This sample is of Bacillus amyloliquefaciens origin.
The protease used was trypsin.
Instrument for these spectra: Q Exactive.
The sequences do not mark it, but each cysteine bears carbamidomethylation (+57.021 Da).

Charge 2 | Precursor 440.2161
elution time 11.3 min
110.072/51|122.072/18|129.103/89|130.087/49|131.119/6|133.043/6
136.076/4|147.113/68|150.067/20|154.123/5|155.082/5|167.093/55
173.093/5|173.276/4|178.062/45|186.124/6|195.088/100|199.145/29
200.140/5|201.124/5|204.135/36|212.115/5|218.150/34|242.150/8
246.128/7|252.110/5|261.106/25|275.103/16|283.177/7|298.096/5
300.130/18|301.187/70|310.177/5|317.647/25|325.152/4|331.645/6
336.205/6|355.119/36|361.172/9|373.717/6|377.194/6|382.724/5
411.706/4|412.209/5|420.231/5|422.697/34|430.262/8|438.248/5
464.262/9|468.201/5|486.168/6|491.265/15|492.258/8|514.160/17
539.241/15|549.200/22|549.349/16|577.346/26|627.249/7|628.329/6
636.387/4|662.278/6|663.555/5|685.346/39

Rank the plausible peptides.
  GHGHCIAK [99%]

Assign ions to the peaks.
110.072 is imm(H), 129.103 is y1-H2O, 130.087 is y1-NH3, 133.043 is imm(C(cam)), 147.113 is y1, 167.093 is a2, 195.088 is b2, 200.140 is y2-H2O, 201.124 is y2-NH3, 218.150 is y2, 252.110 is b3, 275.103 is b5++, 298.096 is internal HC, 331.645 is b6++, 355.119 is internal GHC, 411.706 is y7++, 468.201 is internal GHCI, 491.265 is y4, 549.200 is b5, 628.329 is y5, 662.278 is b6, 685.346 is y6

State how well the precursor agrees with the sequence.
Using the theoretical m/z of 440.2163, one obtains an error of -0.5 ppm.

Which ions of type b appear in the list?
b2, b3, b5 and b6.

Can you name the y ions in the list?
y1, y2, y4, y5, y6 and y7.

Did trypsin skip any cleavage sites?
Missed sites: 0.